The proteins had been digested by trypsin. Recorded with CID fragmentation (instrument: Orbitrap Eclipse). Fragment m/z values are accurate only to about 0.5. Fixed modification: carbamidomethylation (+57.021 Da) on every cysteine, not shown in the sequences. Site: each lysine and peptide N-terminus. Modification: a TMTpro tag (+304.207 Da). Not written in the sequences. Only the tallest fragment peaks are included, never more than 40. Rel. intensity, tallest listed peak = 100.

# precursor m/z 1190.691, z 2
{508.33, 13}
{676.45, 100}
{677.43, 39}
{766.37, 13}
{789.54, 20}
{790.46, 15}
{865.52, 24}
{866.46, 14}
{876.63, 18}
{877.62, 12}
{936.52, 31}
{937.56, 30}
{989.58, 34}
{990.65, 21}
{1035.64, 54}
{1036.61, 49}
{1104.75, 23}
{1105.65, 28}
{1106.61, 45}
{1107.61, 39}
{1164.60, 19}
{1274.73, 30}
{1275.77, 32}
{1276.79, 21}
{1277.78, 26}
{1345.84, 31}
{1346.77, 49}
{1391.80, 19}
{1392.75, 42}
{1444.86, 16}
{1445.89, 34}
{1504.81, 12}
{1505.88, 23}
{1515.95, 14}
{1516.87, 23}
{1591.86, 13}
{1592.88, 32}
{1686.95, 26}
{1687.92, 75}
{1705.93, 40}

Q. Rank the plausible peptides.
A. FGEQVAVAGIDLSLPAGK
Confidence: 99%

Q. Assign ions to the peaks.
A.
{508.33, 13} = y2
{676.45, 100} = y4
{677.43, 39} = y4 13C
{766.37, 13} = b4
{789.54, 20} = y5
{790.46, 15} = n/a
{865.52, 24} = b5
{866.46, 14} = b5 13C
{876.63, 18} = y6
{877.62, 12} = y6 13C
{936.52, 31} = b6
{937.56, 30} = n/a
{989.58, 34} = y7
{990.65, 21} = y7 13C
{1035.64, 54} = b7
{1036.61, 49} = n/a
{1104.75, 23} = y8
{1105.65, 28} = n/a
{1106.61, 45} = b8
{1107.61, 39} = b8 13C
{1164.60, 19} = n/a
{1274.73, 30} = y10
{1275.77, 32} = n/a
{1276.79, 21} = n/a
{1277.78, 26} = n/a
{1345.84, 31} = y11
{1346.77, 49} = n/a
{1391.80, 19} = b11
{1392.75, 42} = n/a
{1444.86, 16} = y12
{1445.89, 34} = n/a
{1504.81, 12} = b12
{1505.88, 23} = n/a
{1515.95, 14} = y13
{1516.87, 23} = n/a
{1591.86, 13} = b13
{1592.88, 32} = n/a
{1686.95, 26} = b14-18
{1687.92, 75} = b14-17
{1705.93, 40} = n/a

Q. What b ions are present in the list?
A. b4, b5, b6, b7, b8, b11, b12 and b13.

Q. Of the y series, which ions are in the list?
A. y2, y4, y5, y6, y7, y8, y10, y11, y12 and y13.